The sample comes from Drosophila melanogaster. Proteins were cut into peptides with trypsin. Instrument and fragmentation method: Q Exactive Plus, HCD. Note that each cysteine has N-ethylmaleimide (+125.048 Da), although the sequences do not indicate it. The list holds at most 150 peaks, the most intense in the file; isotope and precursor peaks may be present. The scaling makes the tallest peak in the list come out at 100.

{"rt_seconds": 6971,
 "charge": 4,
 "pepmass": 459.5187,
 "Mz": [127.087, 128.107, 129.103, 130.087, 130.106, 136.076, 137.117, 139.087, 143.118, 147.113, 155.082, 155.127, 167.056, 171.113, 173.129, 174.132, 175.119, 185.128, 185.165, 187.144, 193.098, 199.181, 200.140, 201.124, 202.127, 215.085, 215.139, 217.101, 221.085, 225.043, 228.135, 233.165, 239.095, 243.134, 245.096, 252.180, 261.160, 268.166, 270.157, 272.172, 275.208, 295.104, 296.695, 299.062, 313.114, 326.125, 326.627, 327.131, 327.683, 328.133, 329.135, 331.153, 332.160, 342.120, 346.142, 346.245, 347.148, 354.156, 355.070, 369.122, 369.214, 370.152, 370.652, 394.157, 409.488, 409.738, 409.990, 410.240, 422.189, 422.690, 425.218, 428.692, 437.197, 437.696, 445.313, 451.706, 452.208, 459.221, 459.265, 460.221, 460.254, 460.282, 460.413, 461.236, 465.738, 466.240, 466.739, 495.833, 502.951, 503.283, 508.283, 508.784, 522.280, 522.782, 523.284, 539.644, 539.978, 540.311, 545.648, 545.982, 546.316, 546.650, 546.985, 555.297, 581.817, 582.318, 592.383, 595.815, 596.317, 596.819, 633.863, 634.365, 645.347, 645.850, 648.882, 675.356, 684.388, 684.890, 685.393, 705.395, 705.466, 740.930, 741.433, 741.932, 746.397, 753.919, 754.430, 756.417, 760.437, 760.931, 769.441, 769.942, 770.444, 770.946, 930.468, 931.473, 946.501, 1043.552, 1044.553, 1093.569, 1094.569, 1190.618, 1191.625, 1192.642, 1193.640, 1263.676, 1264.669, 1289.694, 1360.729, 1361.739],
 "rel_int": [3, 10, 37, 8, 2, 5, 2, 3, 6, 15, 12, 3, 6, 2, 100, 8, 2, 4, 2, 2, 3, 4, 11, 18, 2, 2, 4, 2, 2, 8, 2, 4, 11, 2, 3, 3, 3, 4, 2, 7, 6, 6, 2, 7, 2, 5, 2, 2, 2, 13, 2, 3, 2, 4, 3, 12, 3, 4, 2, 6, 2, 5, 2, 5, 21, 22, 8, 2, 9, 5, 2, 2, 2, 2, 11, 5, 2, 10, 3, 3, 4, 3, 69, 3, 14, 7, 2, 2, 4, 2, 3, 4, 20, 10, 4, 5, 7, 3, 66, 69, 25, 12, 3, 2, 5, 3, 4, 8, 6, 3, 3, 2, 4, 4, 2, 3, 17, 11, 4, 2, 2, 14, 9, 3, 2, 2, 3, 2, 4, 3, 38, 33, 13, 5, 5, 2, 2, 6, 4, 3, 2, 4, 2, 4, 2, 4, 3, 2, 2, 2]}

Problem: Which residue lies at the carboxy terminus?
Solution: Lysine [K].

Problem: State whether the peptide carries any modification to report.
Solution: No, none to report.

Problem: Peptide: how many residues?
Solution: Residues: 16.

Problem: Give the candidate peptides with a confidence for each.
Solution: SIPGLTERFELFVAKK
Estimated probability: 99%
Other contenders: nothing close

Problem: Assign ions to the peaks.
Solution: 127.09 = internal PG-CO | 129.10 = y1-H2O | 130.09 = y1-NH3 | 130.11 = y1-H2O 13C | 143.12 = internal GL-CO | 147.11 = y1 | 155.08 = internal PG | 171.11 = internal GL | 173.13 = a2 | 174.13 = a2 13C | 187.14 = internal LT-CO | 200.14 = internal AK | 201.12 = b2 | 202.13 = b2 13C | 215.14 = internal LT | 233.17 = internal LF-CO | 243.13 = internal EL | 261.16 = internal LF | 268.17 = internal IPG | 275.21 = y2 | 296.70 = y5++ | 346.25 = y3 | 369.21 = internal PGLT | 409.49 = y14++++ | 409.74 = y14++++ 13C | 409.99 = y14++++ 13C2 | 410.24 = y14++++ 13C3 | 445.31 = y4 | 545.65 = y14+++ | 545.98 = y14+++ 13C | 546.32 = y14+++ 13C2 | 546.65 = y14+++ 13C3 | 592.38 = y5 | 633.86 = y10++ | 634.37 = y10++ 13C | 684.39 = y11++ | 684.89 = y11++ 13C | 685.39 = y11++ 13C2 | 705.47 = y6 | 740.93 = y12++ | 741.43 = y12++ 13C | 741.93 = y12++ 13C2 | 760.44 = y13-H2O++ | 769.44 = y13++ | 769.94 = y13++ 13C | 770.44 = y13++ 13C2 | 770.95 = y13++ 13C3